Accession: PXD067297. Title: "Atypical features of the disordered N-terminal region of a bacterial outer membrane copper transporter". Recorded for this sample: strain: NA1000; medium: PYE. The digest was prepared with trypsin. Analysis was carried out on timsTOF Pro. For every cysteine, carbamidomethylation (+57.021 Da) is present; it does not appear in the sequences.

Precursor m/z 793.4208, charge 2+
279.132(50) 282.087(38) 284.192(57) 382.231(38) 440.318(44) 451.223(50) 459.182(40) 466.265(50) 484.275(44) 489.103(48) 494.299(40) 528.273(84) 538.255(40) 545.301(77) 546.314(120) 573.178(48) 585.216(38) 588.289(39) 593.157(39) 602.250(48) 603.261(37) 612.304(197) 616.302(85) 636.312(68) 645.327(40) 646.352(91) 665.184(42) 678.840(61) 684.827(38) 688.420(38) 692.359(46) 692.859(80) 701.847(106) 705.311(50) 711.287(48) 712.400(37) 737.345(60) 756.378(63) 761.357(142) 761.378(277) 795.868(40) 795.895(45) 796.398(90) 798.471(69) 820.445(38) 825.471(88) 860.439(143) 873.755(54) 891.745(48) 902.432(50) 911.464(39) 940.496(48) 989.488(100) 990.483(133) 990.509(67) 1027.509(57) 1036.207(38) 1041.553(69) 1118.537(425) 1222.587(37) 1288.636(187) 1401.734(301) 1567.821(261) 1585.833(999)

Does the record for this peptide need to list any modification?
No, none.

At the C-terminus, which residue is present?
Arginine [R].

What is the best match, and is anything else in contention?
LAIGLEEVDTPATTR, probability 99%

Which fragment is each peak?
precursor	1585.833
y10	1118.537
y13	1401.734
y7	761.378
y12	1288.636
y8	860.439
y9	989.488
y6	646.352
b8	825.471
y11²⁺	616.302
y5-NH3	528.273
y13-NH3²⁺	692.859
y5	545.301
b10	1041.553
y12-NH3²⁺	636.312
b9	940.496
y13-H2O²⁺	692.359

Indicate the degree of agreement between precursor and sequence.
The error is -5.6 ppm relative to the theoretical m/z of 793.4252.

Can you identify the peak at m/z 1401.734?
m/z: 1401.734 | Ion: y13 | Description: the last 13 residues (IGLEEVDTPATTR), charge 1+

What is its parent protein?
Two-component response regulator (CCNA_02783, A0A0H3CD37), residues 204 to 218.

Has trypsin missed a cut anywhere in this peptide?
No site was missed.